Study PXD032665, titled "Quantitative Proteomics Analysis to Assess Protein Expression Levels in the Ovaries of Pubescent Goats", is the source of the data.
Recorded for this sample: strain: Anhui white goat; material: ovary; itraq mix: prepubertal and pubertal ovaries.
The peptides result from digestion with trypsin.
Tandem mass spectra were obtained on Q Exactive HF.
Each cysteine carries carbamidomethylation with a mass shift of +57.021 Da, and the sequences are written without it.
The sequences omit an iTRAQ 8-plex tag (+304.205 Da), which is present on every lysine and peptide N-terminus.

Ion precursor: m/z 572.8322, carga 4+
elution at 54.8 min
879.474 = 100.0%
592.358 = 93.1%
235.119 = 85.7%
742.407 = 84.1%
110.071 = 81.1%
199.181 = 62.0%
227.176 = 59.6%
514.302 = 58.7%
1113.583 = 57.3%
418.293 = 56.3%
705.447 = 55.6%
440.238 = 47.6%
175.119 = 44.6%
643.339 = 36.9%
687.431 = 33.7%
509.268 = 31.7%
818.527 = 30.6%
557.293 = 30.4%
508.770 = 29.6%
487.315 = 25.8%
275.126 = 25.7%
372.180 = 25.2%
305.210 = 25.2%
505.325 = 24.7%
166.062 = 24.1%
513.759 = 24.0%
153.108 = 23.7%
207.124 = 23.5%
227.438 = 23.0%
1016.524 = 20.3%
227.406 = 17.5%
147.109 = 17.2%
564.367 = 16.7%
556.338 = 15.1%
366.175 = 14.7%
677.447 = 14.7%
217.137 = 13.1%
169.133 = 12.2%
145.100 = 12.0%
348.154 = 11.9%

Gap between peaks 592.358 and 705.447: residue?
Subtraction gives 113.089, which matches the residue mass of leucine or isoleucine (L/I) (113.084).

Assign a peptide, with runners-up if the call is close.
LSSLIIIMPHHVEPLER
Confidence in the match: 99%

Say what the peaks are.
175.119 y1+, 514.302 y4+, 643.339 y5+, 742.407 y6+, 879.474 y7+, 440.238 y7++, 1016.524 y8+, 508.770 y8++, 1113.583 y9+, 557.293 y9++, 418.293 b1+, 505.325 b2+, 592.358 b3+, 705.447 b4+, 818.527 b5+, 487.315 b2-H2O+, 687.431 b4-H2O+, 564.367 a3+, 677.447 a4+, 199.181 int. LI-CO, 207.124 int. PH-CO, 227.176 int. LI, 235.119 int. PH, 275.126 int. HH, 366.175 int. HVE, 372.180 int. PHH, 110.071 immonium H, 305.210 intact tag, 509.268 y8++ isotope

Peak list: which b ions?
b1, b2, b3, b4 and b5.